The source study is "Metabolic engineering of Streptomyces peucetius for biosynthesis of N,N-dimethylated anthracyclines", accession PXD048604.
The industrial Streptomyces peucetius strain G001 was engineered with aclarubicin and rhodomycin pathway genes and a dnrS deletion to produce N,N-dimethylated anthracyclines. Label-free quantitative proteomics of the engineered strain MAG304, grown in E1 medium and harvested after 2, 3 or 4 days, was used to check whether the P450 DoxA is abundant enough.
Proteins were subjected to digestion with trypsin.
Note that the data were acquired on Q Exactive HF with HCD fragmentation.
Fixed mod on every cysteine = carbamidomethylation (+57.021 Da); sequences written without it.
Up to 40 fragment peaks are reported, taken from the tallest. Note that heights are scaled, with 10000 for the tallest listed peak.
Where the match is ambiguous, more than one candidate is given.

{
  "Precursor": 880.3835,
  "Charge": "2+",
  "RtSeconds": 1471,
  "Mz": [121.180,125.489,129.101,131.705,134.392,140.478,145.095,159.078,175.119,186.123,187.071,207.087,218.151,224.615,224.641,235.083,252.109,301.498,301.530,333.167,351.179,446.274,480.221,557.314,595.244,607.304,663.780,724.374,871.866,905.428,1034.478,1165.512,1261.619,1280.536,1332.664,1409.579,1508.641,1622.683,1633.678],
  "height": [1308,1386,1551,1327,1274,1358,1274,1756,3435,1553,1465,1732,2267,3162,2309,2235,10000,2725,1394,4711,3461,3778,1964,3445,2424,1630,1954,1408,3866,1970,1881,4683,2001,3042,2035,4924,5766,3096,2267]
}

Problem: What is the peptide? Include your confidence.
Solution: HNVEDMEESQDVATR (99%)

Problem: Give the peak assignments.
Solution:
| m/z | ion |
|---|---|
| 175.119 | y1 |
| 235.083 | b2-NH3 |
| 252.109 | b2 |
| 333.167 | b3-H2O |
| 351.179 | b3 |
| 446.274 | y4 |
| 480.221 | b4 |
| 595.244 | b5 |
| 871.866 | parent-NH3++ |
| 905.428 | y8 |
| 1034.478 | y9 |
| 1165.512 | y10 |
| 1280.536 | y11 |
| 1409.579 | y12 |
| 1508.641 | y13 |
| 1622.683 | y14 |

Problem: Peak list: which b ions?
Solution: b2, b3, b4 and b5.